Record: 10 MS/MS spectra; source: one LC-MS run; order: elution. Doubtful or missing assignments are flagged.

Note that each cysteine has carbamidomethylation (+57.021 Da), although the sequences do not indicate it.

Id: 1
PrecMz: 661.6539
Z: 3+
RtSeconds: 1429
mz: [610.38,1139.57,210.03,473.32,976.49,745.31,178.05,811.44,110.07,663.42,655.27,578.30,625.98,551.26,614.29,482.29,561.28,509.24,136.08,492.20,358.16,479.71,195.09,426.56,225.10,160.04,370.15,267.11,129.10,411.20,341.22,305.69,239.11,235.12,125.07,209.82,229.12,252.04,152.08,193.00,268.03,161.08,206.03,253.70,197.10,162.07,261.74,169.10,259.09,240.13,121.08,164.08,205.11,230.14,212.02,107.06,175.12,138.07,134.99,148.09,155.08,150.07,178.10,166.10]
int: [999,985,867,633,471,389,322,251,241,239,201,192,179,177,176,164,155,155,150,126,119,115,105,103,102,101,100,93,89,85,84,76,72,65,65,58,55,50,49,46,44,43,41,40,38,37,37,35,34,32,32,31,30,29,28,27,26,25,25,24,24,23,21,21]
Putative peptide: YSHEEVVYGDGHHGLRK [90%]
Modified residues: none
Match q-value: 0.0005
Neutral mass: 1981.940 Da
Fragment annotation:
  473.32 y4+
  610.38 y5+
  305.69 y5++
  1139.57 y10+
  745.31 b6+
  129.10 y1-H2O+
  561.28 y10-H2O++
  370.15 b3-H2O+
  195.09 internal GH
  197.10 internal SH-CO
  225.10 internal SH
  229.12 internal EV
  239.11 internal HE-CO
  259.09 internal EE
  267.11 internal HE
  358.16 internal EEV
  110.07 immonium H
  136.08 immonium Y

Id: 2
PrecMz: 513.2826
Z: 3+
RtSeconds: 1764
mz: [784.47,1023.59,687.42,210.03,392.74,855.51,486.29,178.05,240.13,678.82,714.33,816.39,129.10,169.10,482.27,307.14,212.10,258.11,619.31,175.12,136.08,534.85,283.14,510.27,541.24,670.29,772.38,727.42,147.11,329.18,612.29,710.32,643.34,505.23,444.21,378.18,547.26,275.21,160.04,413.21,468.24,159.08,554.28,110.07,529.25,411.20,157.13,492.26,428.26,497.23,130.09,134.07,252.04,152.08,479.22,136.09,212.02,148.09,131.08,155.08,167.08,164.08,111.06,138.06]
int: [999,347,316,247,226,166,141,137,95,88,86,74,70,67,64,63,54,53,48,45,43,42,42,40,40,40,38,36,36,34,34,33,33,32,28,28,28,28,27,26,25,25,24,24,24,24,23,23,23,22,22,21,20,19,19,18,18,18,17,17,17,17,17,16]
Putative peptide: ASAEGVPAAPGGAAGVKK [90%]
Modified residues: none
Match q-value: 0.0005
Neutral mass: 1536.826 Da
Fragment annotation:
  147.11 y1+
  275.21 y2+
  687.42 y8+
  784.47 y9+
  392.74 y9++
  855.51 y10+
  428.26 y10++
  1023.59 y12+
  159.08 b2+
  612.29 b7+
  129.10 y1-H2O+
  130.09 y1-NH3+
  212.10 b3-H2O+
  497.23 b6-H2O+
  131.08 a2+
  155.08 internal PG
  169.10 internal PA
  240.13 internal PAA
  258.11 internal AEG
  283.14 internal APGG
  411.20 internal PGGAAG

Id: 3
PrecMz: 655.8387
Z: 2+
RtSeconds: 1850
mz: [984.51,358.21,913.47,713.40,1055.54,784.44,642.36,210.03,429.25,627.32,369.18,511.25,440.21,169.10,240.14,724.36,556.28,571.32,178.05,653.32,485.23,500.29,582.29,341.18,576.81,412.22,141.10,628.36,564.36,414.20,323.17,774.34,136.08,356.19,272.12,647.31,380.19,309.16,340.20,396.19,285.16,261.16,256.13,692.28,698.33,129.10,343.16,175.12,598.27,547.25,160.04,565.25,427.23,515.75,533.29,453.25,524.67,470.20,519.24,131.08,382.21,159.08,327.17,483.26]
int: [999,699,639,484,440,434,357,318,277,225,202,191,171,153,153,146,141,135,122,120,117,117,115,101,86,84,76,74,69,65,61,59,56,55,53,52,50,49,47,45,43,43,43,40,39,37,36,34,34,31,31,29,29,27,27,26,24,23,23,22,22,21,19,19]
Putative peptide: SAPAAEAAAAAAPNK [99%]
Modified residues: none
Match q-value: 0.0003
Neutral mass: 1309.663 Da
Fragment annotation:
  261.16 y2+
  358.21 y3+
  429.25 y4+
  500.29 y5+
  571.32 y6+
  642.36 y7+
  713.40 y8+
  784.44 y9+
  913.47 y10+
  984.51 y11+
  1055.54 y12+
  576.81 y13++
  159.08 b2+
  256.13 b3+
  327.17 b4+
  129.10 y1-H2O+
  340.20 y3-H2O+
  341.18 y3-NH3+
  412.22 y4-NH3+
  483.26 y5-NH3+
  309.16 b4-H2O+
  380.19 b5-H2O+
  131.08 a2+
  141.10 internal AP-CO
  169.10 internal AP
  240.14 internal APA
  272.12 internal AAE
  285.16 internal AAAA
  343.16 internal AAEA
  369.18 internal PAAE
  440.21 internal PAAEA
  511.25 internal PAAEAA

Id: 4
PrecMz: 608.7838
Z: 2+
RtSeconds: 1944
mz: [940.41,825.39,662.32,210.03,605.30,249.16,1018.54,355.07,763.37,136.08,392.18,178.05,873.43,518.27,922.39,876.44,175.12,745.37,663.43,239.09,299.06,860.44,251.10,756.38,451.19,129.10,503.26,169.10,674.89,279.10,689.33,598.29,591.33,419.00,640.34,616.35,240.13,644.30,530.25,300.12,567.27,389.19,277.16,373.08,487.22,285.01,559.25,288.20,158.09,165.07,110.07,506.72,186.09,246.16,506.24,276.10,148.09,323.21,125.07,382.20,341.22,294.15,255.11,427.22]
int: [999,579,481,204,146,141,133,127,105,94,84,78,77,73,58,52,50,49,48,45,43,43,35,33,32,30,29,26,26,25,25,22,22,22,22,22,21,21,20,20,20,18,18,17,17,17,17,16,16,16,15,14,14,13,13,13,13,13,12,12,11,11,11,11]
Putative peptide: LYDYGSGTANR [99%]
Modified residues: none
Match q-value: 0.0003
Neutral mass: 1215.553 Da
Fragment annotation:
  175.12 y1+
  518.27 y5+
  605.30 y6+
  662.32 y7+
  825.39 y8+
  940.41 y9+
  277.16 b2+
  392.18 b3+
  158.09 y1-NH3+
  294.15 y6-H2O++
  249.16 a2+
  186.09 internal AN
  251.10 internal YD-CO
  279.10 internal YD
  136.08 immonium Y

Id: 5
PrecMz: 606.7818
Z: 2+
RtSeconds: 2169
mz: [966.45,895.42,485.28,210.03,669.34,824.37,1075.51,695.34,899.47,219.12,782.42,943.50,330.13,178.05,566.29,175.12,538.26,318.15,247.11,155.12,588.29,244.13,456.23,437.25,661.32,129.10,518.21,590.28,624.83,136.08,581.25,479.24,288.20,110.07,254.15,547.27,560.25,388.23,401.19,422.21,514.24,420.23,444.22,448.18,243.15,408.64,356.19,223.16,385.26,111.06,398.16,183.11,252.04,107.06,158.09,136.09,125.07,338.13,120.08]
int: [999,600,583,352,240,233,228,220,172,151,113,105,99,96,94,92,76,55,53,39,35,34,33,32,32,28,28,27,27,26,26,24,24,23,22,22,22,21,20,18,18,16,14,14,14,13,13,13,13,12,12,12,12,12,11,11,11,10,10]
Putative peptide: M[Oxidation]VAAEEEYVR [99%]
Modified residues: oxidation on M1
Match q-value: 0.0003
Neutral mass: 1211.549 Da
Fragment annotation:
  175.12 y1+
  437.25 y3+
  566.29 y4+
  695.34 y5+
  824.37 y6+
  895.42 y7+
  966.45 y8+
  247.11 b2+
  318.15 b3+
  158.09 y1-NH3+
  420.23 y3-NH3+
  183.11 b2-CH4SO+
  254.15 b3-CH4SO+
  219.12 a2+
  330.13 internal AEE
  136.08 immonium Y

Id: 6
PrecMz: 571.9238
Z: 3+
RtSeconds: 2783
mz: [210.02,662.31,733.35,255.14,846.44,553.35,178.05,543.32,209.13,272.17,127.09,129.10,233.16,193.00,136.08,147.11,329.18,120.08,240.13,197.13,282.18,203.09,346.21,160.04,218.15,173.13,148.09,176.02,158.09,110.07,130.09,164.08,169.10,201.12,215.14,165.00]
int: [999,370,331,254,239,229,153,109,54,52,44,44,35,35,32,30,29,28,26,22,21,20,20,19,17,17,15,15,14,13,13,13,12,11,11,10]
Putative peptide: AMSLNM[Oxidation]GM[Oxidation]LASNDQAK [70%] / AM[Oxidation]SLNM[Oxidation]GMLASNDQAK [10%] / AM[Oxidation]SLNMGM[Oxidation]LASNDQAK [5%]
Neutral mass: 1712.750 Da
Fragment annotation, assuming the first:
  147.11 y1+
  218.15 y2+
  346.21 y3+
  662.31 y6+
  733.35 y7+
  846.44 y8+
  203.09 b2+
  129.10 y1-H2O+
  130.09 y1-NH3+
  201.12 y2-NH3+
  329.18 y3-NH3+

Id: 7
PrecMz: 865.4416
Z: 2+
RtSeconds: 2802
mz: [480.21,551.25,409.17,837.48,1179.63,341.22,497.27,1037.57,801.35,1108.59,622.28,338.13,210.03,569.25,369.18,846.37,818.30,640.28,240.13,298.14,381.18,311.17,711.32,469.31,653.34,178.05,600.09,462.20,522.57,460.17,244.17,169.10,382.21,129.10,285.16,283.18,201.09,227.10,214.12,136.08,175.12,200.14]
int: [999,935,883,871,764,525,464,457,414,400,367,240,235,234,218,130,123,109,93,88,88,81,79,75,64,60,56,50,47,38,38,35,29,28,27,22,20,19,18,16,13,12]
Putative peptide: [Gln->pyro-Glu]-QEPAAAAAAEPEAAKPPK [99%]
Modified residues: cyclisation to pyroglutamate on the N-terminus
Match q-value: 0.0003
Neutral mass: 1728.869 Da
Fragment annotation:
  244.17 y2+
  341.22 y3+
  469.31 y4+
  837.48 y8+
  1037.57 y10+
  1108.59 y11+
  1179.63 y12+
  338.13 b3+
  409.17 b4+
  480.21 b5+
  551.25 b6+
  622.28 b7+
  129.10 y1-H2O+
  462.20 b5-H2O+
  381.18 a4+
  169.10 internal PA
  200.14 internal AK
  201.09 internal AE
  214.12 internal AAA
  227.10 internal EP
  240.13 internal PAA
  285.16 internal AAAA
  298.14 internal EPA
  311.17 internal PAAA
  369.18 internal EPAA
  382.21 internal PAAAA
  497.27 internal PEAAK

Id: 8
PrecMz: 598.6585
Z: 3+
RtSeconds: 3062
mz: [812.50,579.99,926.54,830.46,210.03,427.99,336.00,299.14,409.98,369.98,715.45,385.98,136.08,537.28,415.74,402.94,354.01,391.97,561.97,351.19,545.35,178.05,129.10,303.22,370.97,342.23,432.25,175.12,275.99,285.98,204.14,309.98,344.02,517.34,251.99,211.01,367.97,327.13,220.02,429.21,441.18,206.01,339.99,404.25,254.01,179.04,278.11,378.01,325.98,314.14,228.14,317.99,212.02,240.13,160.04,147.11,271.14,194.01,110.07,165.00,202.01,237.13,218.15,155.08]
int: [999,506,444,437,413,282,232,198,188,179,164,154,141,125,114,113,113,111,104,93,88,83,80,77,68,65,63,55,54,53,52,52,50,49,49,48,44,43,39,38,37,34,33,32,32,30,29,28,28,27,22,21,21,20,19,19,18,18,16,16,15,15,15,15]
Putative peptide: YYNLGEKNPGLIEKR [99%]
Modified residues: none
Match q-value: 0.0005
Neutral mass: 1792.954 Da
Fragment annotation:
  175.12 y1+
  303.22 y2+
  432.25 y3+
  545.35 y4+
  715.45 y6+
  812.50 y7+
  926.54 y8+
  327.13 b2+
  441.18 b3+
  299.14 a2+
  429.21 internal GEKN
  136.08 immonium Y

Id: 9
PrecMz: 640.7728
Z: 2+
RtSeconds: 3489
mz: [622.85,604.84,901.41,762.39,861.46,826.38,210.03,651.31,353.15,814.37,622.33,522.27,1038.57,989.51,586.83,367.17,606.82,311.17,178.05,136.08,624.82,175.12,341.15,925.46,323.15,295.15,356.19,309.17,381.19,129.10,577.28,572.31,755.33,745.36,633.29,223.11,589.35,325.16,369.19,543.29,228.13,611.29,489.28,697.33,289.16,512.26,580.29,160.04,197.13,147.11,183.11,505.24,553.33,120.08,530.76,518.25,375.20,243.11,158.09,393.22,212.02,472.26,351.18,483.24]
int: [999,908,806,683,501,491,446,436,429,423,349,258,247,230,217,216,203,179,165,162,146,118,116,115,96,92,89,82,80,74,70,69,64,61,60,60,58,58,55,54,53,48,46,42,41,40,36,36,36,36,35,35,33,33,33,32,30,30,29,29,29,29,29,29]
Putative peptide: ESYSYEFAER [99%]
Modified residues: none
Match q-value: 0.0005
Neutral mass: 1279.531 Da
Fragment annotation:
  175.12 y1+
  375.20 y3+
  522.27 y4+
  651.31 y5+
  814.37 y6+
  901.41 y7+
  158.09 y1-NH3+
  505.24 y4-NH3+
  633.29 y5-H2O+
  120.08 immonium F
  136.08 immonium Y

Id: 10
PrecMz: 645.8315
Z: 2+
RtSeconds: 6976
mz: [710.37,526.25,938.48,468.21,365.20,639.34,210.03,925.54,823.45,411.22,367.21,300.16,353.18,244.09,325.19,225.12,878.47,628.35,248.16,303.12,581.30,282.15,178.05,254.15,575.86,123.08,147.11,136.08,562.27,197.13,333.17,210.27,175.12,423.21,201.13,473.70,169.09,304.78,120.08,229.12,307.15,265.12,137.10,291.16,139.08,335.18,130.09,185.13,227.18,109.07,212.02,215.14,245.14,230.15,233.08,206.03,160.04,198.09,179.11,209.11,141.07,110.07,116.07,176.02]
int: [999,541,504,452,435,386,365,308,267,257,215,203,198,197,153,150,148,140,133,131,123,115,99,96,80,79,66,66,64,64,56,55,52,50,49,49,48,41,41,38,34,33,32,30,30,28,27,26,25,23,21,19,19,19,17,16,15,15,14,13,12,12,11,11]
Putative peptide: [Gln->pyro-Glu]-QLGADLAIDYTK [99%]
Modified residues: cyclisation to pyroglutamate on the N-terminus
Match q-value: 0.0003
Neutral mass: 1289.648 Da
Fragment annotation:
  147.11 y1+
  248.16 y2+
  411.22 y3+
  526.25 y4+
  639.34 y5+
  710.37 y6+
  823.45 y7+
  938.48 y8+
  225.12 b2+
  282.15 b3+
  353.18 b4+
  468.21 b5+
  130.09 y1-NH3+
  230.15 y2-H2O+
  265.12 b3-NH3+
  197.13 a2+
  254.15 a3+
  325.19 a4+
  185.13 internal LA
  201.13 internal DL-CO
  229.12 internal DL
  244.09 internal GAD
  300.16 internal ADL
  136.08 immonium Y

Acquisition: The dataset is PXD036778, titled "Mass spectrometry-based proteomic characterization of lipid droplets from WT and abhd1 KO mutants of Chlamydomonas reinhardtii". Taxon: Chlamydomonas reinhardtii. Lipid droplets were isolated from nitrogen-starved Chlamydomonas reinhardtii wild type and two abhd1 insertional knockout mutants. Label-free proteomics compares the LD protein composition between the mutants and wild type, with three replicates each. Lipid droplets isolated by sucrose gradient flotation from French-press lysed N-starved cells, detergent and salt washed, trypsin digested, nanoLC-MS/MS on Q Exactive HF, label-free. Conditions of this sample: material: isolated lipid droplets; treatment: nitrogen starvation; genotype: wild type. The protein sample was treated with trypsin for digestion. The instrument in this experiment was Q Exactive HF.